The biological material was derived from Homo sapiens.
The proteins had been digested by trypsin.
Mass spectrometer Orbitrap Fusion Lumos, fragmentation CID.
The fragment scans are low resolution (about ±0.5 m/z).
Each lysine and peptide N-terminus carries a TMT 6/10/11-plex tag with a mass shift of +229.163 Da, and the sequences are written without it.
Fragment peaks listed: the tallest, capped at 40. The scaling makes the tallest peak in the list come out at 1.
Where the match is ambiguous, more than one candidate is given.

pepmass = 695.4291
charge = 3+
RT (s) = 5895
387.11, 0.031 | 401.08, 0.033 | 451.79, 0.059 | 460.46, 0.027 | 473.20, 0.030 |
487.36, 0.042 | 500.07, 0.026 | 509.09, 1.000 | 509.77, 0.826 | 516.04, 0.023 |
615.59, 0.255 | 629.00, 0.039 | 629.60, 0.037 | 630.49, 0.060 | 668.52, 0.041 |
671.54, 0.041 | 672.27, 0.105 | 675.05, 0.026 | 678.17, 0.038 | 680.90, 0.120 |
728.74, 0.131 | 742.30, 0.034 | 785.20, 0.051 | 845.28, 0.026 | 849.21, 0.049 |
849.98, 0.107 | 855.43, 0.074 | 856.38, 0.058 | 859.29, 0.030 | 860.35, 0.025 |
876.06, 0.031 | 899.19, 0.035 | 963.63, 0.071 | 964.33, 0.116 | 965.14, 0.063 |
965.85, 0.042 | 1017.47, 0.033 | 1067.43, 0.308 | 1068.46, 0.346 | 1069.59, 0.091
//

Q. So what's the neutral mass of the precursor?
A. The calculation (m/z − 1.00728) × 3 returns 2083.265 Da.

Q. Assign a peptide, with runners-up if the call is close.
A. KLTTDPDLILEVLR (high)

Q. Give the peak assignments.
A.
- 387.11: y3
- 516.04: y4
- 742.30: y6
- 855.43: y7
- 1067.43: y9
- 451.79: b4^2
- 1017.47: b5
- 509.09: b5^2
- 615.59: b7^2
- 728.74: b9^2
- 849.98: b11^2
- 672.27: a2 or b8^2

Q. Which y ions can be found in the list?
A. y3, y4, y6, y7 and y9.

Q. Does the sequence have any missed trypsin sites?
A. Missed after K1; count 1.

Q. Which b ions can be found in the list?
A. b4, b5, b7, b9 and b11.